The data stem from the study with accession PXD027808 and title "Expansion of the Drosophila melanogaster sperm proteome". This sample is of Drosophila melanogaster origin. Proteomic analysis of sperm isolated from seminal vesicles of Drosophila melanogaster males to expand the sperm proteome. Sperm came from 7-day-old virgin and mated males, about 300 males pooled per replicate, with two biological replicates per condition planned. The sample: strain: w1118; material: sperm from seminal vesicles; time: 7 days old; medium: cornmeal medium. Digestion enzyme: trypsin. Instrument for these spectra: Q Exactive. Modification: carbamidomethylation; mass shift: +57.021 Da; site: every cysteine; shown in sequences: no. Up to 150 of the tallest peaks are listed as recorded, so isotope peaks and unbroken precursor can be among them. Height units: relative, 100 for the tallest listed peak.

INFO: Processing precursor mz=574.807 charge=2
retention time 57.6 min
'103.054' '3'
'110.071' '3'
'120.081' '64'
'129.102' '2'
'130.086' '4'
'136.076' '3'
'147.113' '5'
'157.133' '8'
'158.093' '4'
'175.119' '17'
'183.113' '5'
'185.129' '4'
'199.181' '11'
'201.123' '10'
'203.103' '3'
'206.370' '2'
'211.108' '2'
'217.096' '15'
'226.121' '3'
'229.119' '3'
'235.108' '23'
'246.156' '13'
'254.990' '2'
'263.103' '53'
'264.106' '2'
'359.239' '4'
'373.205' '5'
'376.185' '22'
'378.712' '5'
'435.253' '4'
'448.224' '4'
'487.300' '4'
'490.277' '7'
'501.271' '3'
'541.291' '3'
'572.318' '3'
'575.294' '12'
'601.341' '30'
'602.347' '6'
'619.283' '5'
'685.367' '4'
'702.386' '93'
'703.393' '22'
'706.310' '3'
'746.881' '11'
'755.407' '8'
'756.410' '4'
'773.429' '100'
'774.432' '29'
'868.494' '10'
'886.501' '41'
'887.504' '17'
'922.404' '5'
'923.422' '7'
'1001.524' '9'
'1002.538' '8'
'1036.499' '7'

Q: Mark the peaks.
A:
120.081 Imm-F
157.133 internal LA-CO
158.093 y1-NH3
175.119 y1
185.129 internal LA
201.123 internal DL-CO
229.119 internal DL
235.108 a2
246.156 y2
263.103 b2
264.106 b2 isotope
359.239 y3
376.185 b3
487.300 y4
501.271 y9++
601.341 y5
602.347 y5 isotope
685.367 y6-NH3
702.386 y6
703.393 y6 isotope
755.407 y7-H2O
756.410 y7-H2O isotope
773.429 y7
774.432 y7 isotope
868.494 y8-H2O
886.501 y8
887.504 y8 isotope
1001.524 y9

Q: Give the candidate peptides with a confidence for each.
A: FDLATNQLAR (0.99)

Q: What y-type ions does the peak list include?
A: y1, y2, y3, y4, y5, y6, y7, y8 and y9.